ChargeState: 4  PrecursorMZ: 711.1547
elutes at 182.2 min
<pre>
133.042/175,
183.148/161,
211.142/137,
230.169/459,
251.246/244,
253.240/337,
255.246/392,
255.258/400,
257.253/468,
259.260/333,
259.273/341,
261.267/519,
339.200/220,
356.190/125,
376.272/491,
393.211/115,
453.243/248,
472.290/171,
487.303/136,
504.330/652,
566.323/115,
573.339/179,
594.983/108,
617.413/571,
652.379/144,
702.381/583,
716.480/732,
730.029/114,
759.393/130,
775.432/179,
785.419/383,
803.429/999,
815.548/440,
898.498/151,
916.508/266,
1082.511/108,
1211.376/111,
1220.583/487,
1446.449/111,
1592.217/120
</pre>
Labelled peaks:
133.042: imm. C(cam)
183.148: internal-PL-CO
211.142: internal-PL
230.169: tag ion
339.200: internal-IQP
356.190: internal-LQN
376.272: y1
453.243: internal-PLQN
472.290: b2
487.303: y2-NH3
504.330: y2
566.323: internal-PLQNL
573.339: b3
617.413: y3
702.381: b4
716.480: y4
775.432: a5
785.419: b5-H2O
803.429: b5
815.548: y5
898.498: b6-H2O
916.508: b6
1220.583: b9
Best hit: [TMT6plex]-EITETIC[Carbamidomethyl]SGIQPLQNLVVLQK[TMT6plex]
Est. probability: 0.99
Modified residues: a TMT 6/10/11-plex tag on the N-terminus, carbamidomethylation on C7 and a TMT 6/10/11-plex tag on K21
Molecular formula: C120[13C]8H219N29[15N]2O38S
Monoisotopic mass: 2840.6087 Da
Precursor error: -6.7 ppm
Intensity explained: 66%
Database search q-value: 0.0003
Stretches of unproven order: E1-I2, C7-G9, I10-L16

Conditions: The sample was obtained from Mytilus galloprovincialis. Conditions of this sample: material: oocytes; multiplexed conditions: seawater control, DMSO 1.5 M, ethylene glycol 1.5 M, each cryoprotectant with flash freezing or monitored slow freezing; fraction: 7. Digest: trypsin. For these measurements the instrument was LTQ Orbitrap Elite.